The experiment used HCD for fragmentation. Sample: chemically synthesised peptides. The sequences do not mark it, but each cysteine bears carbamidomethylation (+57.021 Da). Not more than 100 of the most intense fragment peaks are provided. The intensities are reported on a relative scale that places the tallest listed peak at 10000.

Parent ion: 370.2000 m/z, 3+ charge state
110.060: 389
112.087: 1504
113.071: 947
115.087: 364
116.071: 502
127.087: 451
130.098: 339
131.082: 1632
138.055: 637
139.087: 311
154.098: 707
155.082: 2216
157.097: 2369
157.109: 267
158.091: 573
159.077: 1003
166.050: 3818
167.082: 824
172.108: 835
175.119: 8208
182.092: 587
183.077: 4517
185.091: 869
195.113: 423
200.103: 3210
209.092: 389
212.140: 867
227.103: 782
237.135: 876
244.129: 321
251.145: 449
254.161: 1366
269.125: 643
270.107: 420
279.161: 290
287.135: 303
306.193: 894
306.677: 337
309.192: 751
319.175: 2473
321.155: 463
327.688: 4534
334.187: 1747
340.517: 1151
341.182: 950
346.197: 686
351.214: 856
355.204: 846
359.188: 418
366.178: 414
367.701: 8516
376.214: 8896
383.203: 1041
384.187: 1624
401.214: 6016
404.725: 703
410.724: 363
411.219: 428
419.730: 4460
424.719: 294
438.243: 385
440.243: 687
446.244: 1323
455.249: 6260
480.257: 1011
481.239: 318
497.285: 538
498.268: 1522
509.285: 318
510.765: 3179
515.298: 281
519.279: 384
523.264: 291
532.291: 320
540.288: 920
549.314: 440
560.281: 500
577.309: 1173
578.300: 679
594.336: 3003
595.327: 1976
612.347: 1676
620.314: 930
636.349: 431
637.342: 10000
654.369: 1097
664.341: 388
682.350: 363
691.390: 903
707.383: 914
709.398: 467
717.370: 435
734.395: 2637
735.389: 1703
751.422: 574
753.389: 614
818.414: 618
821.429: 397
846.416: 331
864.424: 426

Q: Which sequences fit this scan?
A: AQASPPRPER [very strong, 99%]

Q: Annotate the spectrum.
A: 175.12 is y1, 401.21 is y3, 279.16 is y4++, 654.37 is y5, 327.69 is y5++, 751.42 is y6, 376.21 is y6++, 419.73 is y7++, 455.25 is y8++, 519.28 is y9++, 200.10 is b2, 157.11 is y1-H2O, 158.09 is y1-NH3, 287.14 is y2-NH3, 383.20 is y3-H2O, 384.19 is y3-NH3, 540.29 is y4-NH3, 637.34 is y5-NH3, 319.18 is y5-NH3++, 734.40 is y6-NH3, 367.70 is y6-NH3++, 821.43 is y7-NH3, 410.72 is y7-H2O++, 411.22 is y7-NH3++, 446.24 is y8-H2O++, 510.77 is y9-NH3++, 182.09 is b2-H2O, 183.08 is b2-NH3, 172.11 is a2, 131.08 is int. AS-CO, 157.10 is int. SP-CO, 159.08 is int. AS, 167.08 is int. SP-H2O, 185.09 is int. SP, 195.11 is int. PP, 209.09 is int. PE-H2O, 227.10 is int. PE, 254.16 is int. PR, 351.21 is int. PPR, 438.24 is int. SPPR, 480.26 is int. PRPE, 577.31 is int. PPRPE, 112.09 is immonium R-NH3